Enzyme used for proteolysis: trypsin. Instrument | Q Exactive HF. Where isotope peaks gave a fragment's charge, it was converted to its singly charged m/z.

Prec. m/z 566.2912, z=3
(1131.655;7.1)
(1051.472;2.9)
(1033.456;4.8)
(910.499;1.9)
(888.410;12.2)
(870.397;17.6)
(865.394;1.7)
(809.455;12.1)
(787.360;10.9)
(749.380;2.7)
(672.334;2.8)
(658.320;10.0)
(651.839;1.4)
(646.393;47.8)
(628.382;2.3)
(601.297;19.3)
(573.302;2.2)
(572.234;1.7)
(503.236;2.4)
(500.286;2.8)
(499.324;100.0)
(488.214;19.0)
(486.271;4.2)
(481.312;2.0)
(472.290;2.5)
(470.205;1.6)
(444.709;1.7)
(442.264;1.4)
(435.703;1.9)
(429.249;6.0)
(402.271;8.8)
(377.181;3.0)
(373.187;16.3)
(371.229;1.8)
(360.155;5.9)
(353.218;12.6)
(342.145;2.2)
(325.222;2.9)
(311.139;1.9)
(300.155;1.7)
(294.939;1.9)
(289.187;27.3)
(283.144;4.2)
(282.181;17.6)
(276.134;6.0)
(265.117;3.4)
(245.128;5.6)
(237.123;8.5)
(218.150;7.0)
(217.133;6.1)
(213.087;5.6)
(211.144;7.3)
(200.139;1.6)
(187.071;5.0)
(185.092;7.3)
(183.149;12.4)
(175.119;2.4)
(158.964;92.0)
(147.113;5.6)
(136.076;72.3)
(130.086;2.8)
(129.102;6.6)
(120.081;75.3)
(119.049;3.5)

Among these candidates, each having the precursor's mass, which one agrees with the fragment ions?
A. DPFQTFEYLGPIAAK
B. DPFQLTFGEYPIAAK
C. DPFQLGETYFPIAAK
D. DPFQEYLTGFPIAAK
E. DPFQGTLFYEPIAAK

The answer is C, DPFQLGETYFPIAAK.

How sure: confident, 99%
Matched peaks:
m/z 120.081: immonium F
m/z 129.102: y1-H2O
m/z 130.086: y1-NH3
m/z 136.076: immonium Y
m/z 147.113: y1
m/z 183.149: int. PI-CO
m/z 185.092: a2
m/z 187.071: int. GE
m/z 200.139: y2-H2O
m/z 211.144: int. PI
m/z 213.087: b2
m/z 217.133: int. PF-CO
m/z 218.150: y2
m/z 237.123: int. TY-CO
m/z 245.128: int. PF
m/z 265.117: int. TY
m/z 276.134: int. FQ
m/z 282.181: int. PIA
m/z 283.144: int. YF-CO
m/z 289.187: y3
m/z 300.155: int. LGE
m/z 311.139: int. YF
m/z 342.145: b3-H2O
m/z 353.218: int. PIAA
m/z 360.155: b3
m/z 373.187: int. PFQ
m/z 402.271: y4
m/z 429.249: int. FPIA
m/z 470.205: b4-H2O
m/z 486.271: int. PFQL
m/z 488.214: b4
m/z 499.324: y5
m/z 573.302: a5
m/z 601.297: b5
m/z 646.393: y6
m/z 658.320: b6
m/z 672.334: int. PFQLGE
m/z 787.360: b7
m/z 809.455: y7
m/z 870.397: b8-H2O
m/z 888.410: b8
m/z 910.499: y8
m/z 1033.456: b9-H2O
m/z 1051.472: b9